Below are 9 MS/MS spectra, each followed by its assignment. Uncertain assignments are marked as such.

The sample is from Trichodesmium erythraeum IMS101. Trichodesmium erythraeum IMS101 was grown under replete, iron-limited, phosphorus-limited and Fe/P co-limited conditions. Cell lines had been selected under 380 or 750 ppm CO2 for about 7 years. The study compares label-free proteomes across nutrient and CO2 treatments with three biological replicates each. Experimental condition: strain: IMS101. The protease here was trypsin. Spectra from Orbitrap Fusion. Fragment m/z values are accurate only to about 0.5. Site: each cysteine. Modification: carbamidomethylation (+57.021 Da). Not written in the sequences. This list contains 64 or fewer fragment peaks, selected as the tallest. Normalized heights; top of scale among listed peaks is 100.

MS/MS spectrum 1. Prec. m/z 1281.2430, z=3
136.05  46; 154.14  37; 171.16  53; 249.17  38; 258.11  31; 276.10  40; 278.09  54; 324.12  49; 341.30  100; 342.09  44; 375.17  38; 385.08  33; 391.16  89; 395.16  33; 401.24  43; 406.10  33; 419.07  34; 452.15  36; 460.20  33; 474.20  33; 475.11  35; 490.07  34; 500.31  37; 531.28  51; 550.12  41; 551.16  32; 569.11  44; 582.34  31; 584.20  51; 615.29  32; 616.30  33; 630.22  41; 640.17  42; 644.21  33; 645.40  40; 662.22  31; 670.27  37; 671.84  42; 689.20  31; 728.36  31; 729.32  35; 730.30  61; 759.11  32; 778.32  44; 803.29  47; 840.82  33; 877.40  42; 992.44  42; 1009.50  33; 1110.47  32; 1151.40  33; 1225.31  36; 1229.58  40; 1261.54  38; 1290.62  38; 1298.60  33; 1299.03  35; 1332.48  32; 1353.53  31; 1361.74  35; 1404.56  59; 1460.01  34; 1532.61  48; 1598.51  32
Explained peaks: y2 (276.10) | y6 (730.30) | y18^2+ (1110.47) | y22^2+ (1353.53) | y28^3+ (1151.40) | b3 (391.16) | a2 (249.17) | immonium Y (136.05)
Assignment: YLNQENLFDENIEDEDTWREPNIFSSGYFEK
Probability: 60%
Other contenders: another sequence or form, 40%
Measured neutral mass: 3840.707 Da

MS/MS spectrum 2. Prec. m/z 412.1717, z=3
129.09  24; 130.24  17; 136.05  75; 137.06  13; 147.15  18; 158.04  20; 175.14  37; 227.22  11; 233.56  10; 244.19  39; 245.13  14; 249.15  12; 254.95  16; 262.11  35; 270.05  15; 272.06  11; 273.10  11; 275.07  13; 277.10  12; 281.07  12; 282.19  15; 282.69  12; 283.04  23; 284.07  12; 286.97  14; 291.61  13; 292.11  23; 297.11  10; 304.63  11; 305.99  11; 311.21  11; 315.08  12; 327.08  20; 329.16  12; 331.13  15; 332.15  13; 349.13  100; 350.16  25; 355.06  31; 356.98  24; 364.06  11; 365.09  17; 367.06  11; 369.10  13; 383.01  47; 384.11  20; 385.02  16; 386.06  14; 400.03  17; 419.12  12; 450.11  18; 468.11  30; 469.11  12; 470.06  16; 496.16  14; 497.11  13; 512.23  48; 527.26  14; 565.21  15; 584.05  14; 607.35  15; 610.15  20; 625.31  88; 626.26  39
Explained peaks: no assignments
Assignment: unknown
Measured neutral mass: 1233.493 Da

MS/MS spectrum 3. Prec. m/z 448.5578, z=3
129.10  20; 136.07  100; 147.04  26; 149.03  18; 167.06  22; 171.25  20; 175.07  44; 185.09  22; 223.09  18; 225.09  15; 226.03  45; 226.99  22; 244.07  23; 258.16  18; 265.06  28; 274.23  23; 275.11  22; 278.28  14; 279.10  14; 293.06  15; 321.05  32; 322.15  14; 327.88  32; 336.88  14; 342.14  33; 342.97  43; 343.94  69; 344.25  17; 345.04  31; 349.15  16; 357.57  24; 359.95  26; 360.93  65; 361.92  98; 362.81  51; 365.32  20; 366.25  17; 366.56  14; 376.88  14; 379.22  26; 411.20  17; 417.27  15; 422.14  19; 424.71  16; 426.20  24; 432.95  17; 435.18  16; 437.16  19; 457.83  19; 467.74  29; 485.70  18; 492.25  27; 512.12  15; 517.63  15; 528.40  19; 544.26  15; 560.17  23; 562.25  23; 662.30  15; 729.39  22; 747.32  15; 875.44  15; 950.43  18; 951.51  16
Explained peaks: no assignments
Assignment: not identified
Measured neutral mass: 1342.652 Da

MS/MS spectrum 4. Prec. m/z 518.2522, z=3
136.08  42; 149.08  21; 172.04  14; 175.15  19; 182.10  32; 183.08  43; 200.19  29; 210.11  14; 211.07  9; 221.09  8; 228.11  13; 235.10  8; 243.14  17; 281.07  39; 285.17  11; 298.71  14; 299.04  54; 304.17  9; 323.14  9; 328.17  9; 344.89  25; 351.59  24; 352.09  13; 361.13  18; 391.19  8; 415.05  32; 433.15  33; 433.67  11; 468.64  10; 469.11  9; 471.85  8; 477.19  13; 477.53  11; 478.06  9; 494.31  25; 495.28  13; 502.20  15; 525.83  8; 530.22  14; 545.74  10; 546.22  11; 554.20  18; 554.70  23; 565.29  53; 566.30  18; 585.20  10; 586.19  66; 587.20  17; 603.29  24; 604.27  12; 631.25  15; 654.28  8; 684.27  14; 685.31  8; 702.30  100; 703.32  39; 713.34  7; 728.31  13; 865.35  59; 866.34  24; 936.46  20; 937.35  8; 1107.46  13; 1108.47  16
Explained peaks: no assignments
Assignment: unknown
Measured neutral mass: 1551.735 Da

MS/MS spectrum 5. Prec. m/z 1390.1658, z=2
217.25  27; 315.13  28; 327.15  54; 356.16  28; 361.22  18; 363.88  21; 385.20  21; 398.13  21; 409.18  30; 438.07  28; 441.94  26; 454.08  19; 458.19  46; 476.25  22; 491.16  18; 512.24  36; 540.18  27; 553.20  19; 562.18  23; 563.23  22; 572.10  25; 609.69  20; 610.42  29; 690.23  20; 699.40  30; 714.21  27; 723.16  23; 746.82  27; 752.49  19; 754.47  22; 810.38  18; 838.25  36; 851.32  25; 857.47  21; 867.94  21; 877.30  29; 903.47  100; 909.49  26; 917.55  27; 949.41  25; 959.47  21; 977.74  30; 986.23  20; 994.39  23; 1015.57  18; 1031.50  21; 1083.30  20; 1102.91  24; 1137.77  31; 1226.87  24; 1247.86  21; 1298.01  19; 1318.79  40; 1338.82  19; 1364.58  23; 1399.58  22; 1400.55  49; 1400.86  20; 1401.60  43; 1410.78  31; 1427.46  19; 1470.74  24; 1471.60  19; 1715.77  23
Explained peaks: no assignments
Assignment: unidentified
Measured neutral mass: 2778.317 Da

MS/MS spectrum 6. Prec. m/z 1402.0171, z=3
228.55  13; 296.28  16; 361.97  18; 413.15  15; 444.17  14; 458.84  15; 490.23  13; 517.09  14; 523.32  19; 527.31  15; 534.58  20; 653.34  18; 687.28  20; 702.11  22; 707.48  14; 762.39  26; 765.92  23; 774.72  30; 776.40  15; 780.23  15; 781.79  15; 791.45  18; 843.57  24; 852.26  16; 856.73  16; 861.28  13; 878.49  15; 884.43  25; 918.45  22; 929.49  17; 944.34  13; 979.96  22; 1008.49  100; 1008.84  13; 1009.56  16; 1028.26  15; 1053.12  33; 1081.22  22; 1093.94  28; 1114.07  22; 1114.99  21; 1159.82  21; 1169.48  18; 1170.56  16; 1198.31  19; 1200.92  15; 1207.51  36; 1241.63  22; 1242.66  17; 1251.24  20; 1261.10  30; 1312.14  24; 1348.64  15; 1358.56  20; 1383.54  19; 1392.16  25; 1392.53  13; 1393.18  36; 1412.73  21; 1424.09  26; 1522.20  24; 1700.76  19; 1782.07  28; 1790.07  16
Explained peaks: no assignments
Assignment: no reliable match
Measured neutral mass: 4203.029 Da

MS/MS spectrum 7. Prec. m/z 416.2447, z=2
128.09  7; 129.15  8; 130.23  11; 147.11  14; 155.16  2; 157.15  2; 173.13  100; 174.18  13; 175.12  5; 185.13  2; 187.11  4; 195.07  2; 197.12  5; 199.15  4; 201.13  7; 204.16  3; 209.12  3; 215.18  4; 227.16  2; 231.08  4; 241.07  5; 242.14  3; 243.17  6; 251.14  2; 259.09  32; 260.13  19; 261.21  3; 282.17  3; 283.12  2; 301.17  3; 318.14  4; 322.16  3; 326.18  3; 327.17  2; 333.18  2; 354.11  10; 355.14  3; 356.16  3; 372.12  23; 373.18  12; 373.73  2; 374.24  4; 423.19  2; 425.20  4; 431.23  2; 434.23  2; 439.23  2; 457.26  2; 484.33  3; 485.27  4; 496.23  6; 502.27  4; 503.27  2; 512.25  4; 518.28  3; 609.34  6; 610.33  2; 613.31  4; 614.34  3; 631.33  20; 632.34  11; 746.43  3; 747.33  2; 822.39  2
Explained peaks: y1 (147.11) | y2 (260.13) | y4 (502.27) | y5 (631.33) | b2 (201.13) | y1-18 (129.15) | y4-18 (484.33) | y4-17 (485.27) | y5-18 (613.31) | a2 (173.13)
Assignment: SIEELIK
Probability: 35%
Other contenders: SLEELLK, 35%; SLEELIK, 15%
Measured neutral mass: 830.475 Da

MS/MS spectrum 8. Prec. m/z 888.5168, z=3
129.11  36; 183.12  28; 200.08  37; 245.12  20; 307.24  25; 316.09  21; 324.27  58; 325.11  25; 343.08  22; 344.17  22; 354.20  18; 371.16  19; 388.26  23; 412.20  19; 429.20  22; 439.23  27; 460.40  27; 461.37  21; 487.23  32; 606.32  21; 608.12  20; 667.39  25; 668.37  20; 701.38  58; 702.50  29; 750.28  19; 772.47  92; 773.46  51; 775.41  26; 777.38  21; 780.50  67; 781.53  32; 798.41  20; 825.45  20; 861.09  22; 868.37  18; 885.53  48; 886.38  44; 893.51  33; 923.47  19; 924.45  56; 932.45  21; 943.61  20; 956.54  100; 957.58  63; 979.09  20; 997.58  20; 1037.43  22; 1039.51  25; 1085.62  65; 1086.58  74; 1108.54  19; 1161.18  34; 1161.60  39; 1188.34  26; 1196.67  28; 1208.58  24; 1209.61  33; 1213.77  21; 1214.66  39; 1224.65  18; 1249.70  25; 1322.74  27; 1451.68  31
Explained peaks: no assignments
Assignment: unassigned
Measured neutral mass: 2662.529 Da

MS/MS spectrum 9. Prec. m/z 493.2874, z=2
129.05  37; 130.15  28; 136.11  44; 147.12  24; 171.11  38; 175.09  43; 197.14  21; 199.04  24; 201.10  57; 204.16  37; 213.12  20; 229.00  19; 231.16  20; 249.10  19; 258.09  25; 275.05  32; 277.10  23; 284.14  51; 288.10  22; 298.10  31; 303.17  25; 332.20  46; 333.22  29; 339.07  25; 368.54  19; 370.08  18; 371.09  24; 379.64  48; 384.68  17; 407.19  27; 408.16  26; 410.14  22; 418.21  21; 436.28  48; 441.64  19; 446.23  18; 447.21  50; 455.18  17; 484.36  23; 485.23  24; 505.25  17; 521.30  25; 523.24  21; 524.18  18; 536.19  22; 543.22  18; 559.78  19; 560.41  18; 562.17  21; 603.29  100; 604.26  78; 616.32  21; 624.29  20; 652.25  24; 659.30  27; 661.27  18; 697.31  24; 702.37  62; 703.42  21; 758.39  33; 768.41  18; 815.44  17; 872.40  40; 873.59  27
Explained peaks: y1 (147.12) | y3 (332.20) | y4 (447.21) | y5 (560.41) | y8 (872.40) | b2 (213.12) | b7 (768.41) | y1-18 (129.05) | b5-18 (521.30) | a3 (284.14) | precursor-18^2+ (484.36) | y8 13C (873.59)
Assignment: LVVNIDNAK
Probability: 95%
Mods: none; Molecular formula: C43H76N12O14; Error: -0.2 ppm; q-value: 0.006; Measured neutral mass: 984.560 Da; Order not shown by the fragments: V3-N4